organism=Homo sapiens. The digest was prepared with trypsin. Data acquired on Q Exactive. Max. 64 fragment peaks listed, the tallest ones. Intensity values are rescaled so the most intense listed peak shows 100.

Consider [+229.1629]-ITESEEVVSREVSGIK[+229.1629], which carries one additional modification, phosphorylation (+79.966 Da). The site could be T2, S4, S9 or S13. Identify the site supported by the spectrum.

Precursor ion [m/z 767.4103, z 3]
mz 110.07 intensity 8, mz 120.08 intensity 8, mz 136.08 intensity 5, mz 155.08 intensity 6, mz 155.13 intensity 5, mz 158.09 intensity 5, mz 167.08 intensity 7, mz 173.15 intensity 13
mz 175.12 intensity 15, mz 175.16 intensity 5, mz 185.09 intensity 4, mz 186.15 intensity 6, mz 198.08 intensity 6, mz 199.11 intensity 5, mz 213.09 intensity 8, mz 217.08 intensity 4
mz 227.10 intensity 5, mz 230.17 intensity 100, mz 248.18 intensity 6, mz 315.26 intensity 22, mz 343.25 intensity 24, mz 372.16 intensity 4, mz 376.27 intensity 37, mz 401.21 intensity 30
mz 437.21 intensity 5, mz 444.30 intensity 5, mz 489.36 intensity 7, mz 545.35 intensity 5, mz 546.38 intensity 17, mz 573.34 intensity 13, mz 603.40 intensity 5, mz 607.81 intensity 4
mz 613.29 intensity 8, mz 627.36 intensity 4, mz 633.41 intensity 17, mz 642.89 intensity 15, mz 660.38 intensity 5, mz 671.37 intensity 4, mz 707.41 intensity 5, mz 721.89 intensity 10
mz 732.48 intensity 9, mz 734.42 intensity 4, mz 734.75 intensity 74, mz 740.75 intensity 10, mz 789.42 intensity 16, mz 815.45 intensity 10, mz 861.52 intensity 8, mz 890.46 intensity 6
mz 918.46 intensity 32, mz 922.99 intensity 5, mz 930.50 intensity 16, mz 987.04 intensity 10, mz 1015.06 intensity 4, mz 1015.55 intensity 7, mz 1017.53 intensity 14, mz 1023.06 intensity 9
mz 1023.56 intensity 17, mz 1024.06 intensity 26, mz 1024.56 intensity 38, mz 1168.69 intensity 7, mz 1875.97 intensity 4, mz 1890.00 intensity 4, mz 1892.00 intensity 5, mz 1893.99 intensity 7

The peptide is [+229.1629]-ITESEEVVS[+79.9663]REVSGIK[+229.1629]; the site is S9. The assignment to S9 agrees with y_4 at 633.41, y_5 at 732.48 and y_6 at 861.52, while the assignment to S13 does not. Looking at b_5 at 789.42, b_6 at 918.46 and b_7 at 1017.53, the match is with S9, not with S4. The evidence from b_5 at 789.42, b_6 at 918.46 and b_7 at 1017.53 fits S9 and not T2.

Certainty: 99%
Fragment ions: 230.17 cleaved tag; 734.75 prec-H3PO4^3; 376.27 y_1; 918.46 b_6; 343.25 b_1; 315.26 a_1; 633.41 y_4; 546.38 y_3; 789.42 b_5; 930.50 y_15-H3PO4^2; 642.89 y_10-H3PO4^2; 1017.53 b_7; 573.34 b_3; 815.45 y_13-H3PO4^2; 732.48 y_5; 861.52 y_6; 489.36 y_2; 890.46 a_6; 707.41 y_11-H3PO4^2; 660.38 b_4; 444.30 b_2; 545.35 a_3; 217.08 int ES; 671.37 b_10-H3PO4^2